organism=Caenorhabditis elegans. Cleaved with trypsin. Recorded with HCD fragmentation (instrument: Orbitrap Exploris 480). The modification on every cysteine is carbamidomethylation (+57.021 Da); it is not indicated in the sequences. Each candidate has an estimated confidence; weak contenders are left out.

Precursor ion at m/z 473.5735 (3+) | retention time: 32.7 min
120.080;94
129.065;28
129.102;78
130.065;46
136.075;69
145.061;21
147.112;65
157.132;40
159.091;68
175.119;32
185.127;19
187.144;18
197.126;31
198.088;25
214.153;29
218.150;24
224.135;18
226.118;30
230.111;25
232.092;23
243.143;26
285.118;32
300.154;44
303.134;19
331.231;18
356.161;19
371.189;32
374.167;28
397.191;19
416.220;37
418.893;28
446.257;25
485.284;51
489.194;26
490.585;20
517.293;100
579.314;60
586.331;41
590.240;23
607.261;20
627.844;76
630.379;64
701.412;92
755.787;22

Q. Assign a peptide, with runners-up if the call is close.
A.
* SGSAADTQAIADIAK	high

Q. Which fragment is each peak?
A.
147.112,y1
218.150,y2
331.231,y3
446.257,y4
517.293,y5
630.379,y6
701.412,y7
145.061,b2
232.092,b3
303.134,b4
374.167,b5
489.194,b6
590.240,b7
129.102,y1-H2O
285.118,b4-H2O
356.161,b5-H2O
230.111,internal SAA
300.154,internal IAD
371.189,internal AIAD

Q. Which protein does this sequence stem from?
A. Proteasome subunit beta (pbs-1, Q966I8), residues 72 to 86.

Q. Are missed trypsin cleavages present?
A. No, none.

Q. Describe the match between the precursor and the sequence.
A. -4.4 ppm, based on a calculated m/z of 473.5756.

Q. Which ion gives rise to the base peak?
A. The peak at m/z 517.293 is y5: the last 5 residues (ADIAK), charge 1+.